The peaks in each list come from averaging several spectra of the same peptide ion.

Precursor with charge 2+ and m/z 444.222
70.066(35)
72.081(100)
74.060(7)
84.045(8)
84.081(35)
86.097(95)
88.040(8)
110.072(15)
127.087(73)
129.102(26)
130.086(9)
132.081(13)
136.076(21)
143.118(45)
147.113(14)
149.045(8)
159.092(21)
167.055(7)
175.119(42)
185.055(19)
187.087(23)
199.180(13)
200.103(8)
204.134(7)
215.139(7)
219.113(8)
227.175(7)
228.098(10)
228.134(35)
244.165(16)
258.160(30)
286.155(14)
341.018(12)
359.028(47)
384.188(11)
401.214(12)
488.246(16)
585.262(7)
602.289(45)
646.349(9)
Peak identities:
y1	175.119
y3	401.214
y4	488.246
y5	602.289
b2	286.155
y3-NH3	384.188
y5-NH3	585.262
a2	258.160
Imm-P	70.066
Imm-V	72.081
Imm-E-H2O	84.045
Imm-W	159.092
Call: VWNSPER
Chance of being right: 0.99
Formula: C39H58N12O12; Monoisotopic mass: 886.4297 Da; Matched intensity: 36%; Stretches of unproven order: V1-W2, P5-E6

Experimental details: Organism: Escherichia coli. The experiment used HCD for fragmentation.